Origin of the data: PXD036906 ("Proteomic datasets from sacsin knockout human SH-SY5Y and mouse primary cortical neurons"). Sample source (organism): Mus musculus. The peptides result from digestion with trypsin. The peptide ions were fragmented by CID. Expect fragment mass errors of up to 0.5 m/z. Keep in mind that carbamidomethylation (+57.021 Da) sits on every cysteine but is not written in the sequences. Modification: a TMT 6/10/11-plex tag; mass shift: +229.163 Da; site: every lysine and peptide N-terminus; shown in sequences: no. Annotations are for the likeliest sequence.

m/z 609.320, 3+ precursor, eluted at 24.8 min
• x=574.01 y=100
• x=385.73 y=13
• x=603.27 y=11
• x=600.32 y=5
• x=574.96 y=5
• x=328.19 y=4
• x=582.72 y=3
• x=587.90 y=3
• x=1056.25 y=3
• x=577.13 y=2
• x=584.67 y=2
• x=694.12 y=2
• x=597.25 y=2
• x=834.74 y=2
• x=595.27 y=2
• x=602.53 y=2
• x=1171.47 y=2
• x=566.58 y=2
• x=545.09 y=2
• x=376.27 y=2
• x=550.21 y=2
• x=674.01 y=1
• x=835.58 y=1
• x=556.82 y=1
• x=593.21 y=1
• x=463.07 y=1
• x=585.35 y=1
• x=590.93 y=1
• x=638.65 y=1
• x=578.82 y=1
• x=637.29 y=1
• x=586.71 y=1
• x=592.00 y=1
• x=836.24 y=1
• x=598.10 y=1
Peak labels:
b4++ 328.19
b5++ 385.73
y9-H2O++ 577.13
precursor-H2O+++ 603.27
y5 694.12
y8 1056.25
Candidates, best first: {"RGPDDFSQGSSSK": "confident, 99%"}
Modified residues: only the fixed ones
Molecular formula: C71[13C]8H126N20[15N]2O27
Backbone bonds with an ion: 3 of 12
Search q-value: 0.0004
Neutral mass: 1824.938 Da